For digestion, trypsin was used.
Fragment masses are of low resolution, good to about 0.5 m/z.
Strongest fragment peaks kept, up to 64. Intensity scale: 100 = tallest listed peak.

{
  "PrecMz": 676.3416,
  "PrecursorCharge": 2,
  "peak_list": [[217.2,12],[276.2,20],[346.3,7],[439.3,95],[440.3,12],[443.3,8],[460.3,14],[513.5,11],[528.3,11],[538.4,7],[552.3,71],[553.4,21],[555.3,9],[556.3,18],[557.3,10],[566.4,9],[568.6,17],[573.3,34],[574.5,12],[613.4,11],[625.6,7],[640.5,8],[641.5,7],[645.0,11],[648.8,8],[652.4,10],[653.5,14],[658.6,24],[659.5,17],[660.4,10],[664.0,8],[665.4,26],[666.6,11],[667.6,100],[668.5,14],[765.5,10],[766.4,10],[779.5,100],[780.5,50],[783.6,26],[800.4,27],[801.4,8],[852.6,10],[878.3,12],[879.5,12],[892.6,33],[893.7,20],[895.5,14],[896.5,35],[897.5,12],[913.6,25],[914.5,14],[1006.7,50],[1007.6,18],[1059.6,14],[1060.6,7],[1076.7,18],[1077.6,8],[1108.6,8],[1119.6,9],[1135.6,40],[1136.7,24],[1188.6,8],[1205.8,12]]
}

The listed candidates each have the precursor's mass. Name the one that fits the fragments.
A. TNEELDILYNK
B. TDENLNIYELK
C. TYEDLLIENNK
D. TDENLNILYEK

D, sequence TDENLNILYEK. Matched b and y ions by option: 8 for A, 14 for B, 2 for C and 18 for D.

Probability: 0.99
Fragment ions:
276.2  y2+
439.3  y3+
552.3  y4+
665.4  y5+
779.5  y6+
892.6  y7+
1006.7  y8+
1135.6  y9+
568.6  y9++
217.2  b2+
346.3  b3+
460.3  b4+
573.3  b5+
800.4  b7+
913.6  b8+
1076.7  b9+
1205.8  b10+
443.3  b4-NH3+
555.3  b5-H2O+
556.3  b5-NH3+
895.5  b8-H2O+
896.5  b8-NH3+
1059.6  b9-NH3+
1188.6  b10-NH3+
667.6  prec-H2O++
440.3  y3+ iso1
553.4  y4+ iso1
574.5  b5+ iso1
780.5  y6+ iso1
801.4  b7+ iso1
893.7  y7+ iso1
897.5  b8-NH3+ iso1
914.5  b8+ iso1
1007.6  y8+ iso1
1060.6  b9-NH3+ iso1
1077.6  b9+ iso1
1136.7  y9+ iso1